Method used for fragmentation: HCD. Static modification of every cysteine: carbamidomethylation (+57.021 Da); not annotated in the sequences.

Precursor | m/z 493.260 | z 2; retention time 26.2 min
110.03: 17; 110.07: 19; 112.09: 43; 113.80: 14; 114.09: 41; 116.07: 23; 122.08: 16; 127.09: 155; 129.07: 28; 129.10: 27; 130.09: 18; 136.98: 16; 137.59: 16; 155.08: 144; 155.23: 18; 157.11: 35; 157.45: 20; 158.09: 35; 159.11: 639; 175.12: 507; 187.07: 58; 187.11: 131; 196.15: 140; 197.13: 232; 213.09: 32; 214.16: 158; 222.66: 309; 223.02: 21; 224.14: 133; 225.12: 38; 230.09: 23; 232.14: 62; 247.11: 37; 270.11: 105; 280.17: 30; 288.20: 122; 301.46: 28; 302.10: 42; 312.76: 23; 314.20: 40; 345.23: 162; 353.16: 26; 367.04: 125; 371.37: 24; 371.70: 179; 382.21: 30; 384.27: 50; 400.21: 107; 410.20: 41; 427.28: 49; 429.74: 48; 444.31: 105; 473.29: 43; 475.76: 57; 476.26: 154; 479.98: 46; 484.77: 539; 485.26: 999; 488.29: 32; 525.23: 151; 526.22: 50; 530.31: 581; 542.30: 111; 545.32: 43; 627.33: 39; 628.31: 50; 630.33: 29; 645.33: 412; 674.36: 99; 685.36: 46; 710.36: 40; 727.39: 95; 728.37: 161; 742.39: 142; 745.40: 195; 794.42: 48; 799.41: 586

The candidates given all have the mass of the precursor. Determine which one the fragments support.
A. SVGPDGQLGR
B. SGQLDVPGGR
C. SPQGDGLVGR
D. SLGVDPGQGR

Result: A, SVGPDGQLGR.

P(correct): 0.99
Peak annotations: 112.09 imm. R-NH3; 157.11 y(1)-H2O; 158.09 y(1)-NH3; 159.11 a(2); 175.12 y(1); 187.11 b(2); 232.14 y(2); 270.11 int. GPD; 345.23 y(3); 371.70 y(7)++; 400.21 y(8)++; 473.29 y(4); 530.31 y(5); 627.33 y(6)-H2O; 628.31 y(6)-NH3; 645.33 y(6); 742.39 y(7); 799.41 y(8)